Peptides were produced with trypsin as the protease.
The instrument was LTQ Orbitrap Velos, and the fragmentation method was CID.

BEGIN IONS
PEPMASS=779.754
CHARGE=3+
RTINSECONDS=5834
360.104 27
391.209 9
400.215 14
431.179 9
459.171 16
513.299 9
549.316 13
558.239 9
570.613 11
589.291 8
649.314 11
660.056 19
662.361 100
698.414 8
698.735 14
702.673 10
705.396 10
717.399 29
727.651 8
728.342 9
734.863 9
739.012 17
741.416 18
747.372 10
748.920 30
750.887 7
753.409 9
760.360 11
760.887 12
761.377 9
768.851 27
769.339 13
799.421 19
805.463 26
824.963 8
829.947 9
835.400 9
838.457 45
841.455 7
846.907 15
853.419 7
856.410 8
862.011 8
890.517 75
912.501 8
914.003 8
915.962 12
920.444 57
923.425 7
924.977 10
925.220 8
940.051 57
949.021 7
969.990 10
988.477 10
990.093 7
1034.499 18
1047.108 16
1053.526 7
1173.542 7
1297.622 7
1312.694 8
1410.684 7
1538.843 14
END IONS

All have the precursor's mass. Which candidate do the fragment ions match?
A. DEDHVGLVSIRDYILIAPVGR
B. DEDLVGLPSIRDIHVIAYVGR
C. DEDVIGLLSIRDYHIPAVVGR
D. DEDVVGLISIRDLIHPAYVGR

The answer is DEDVVGLISIRDLIHPAYVGR, option D. How many b and y ions does each candidate match? 2 for A, 2 for B, 4 for C and 18 for D.

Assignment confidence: 99%
Peak identities:
* 662.361 = y6
* 890.517 = y16²⁺
* 940.051 = y17²⁺
* 838.457 = b15²⁺
* 748.920 = y13²⁺
* 360.104 = b3
* 805.463 = y14²⁺
* 799.421 = y7
* 660.056 = y18³⁺
* 741.416 = y20³⁺
* 459.171 = b4
* 1047.108 = y19²⁺
* 1538.843 = b14
* 400.215 = y7²⁺
* 705.396 = y12²⁺
* 513.299 = y9²⁺
* 431.179 = a4
* 728.342 = b7
* 829.947 = b15-NH3²⁺
* 558.239 = b5
* 862.011 = y15²⁺
* 912.501 = y8